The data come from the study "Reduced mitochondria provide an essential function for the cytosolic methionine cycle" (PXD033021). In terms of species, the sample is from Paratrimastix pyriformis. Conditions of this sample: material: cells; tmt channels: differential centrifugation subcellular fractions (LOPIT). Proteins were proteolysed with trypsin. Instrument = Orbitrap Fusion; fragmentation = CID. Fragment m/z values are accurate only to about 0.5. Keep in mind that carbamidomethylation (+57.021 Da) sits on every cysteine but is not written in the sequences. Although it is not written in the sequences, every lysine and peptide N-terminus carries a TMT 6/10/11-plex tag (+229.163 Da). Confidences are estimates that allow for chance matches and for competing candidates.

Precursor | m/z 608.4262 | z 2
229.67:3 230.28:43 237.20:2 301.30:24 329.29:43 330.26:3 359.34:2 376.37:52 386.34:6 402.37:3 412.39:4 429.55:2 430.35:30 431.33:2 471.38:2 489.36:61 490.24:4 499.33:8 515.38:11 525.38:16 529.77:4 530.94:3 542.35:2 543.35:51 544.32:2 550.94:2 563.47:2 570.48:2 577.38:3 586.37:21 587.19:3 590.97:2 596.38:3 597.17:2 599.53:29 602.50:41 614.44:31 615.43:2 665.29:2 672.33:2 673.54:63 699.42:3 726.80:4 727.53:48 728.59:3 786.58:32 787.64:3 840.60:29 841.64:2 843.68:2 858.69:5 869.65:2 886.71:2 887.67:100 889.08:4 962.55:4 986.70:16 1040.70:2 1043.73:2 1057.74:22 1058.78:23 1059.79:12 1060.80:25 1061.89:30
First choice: VTLAILK [low, 50%]; VTLALLK [low, 50%]
Neutral mass: 1214.838 Da
Identified fragments (best match): 887.67 (y6), 673.54 (y4), 489.36 (y2), 376.37 (y1), 543.35 (b3), 727.53 (b5), 329.29 (b1), 602.50 (y3), 786.58 (y5), 614.44 (b4), 430.35 (b2), 840.60 (b6), 599.53 (p-H2O 2+), 301.30 (a1), 586.37 (a4), 525.38 (b3-H2O), 515.38 (a3), 412.39 (b2-H2O), 490.24 (y2 iso1), 787.64 (y5 iso1), 728.59 (b5 iso1), 596.38 (b4-H2O), 402.37 (a2), 544.32 (b3 iso1), 471.38 (y2-H2O), 869.65 (y6-H2O), 431.33 (b2 iso1), 615.43 (b4 iso1), 841.64 (b6 iso1)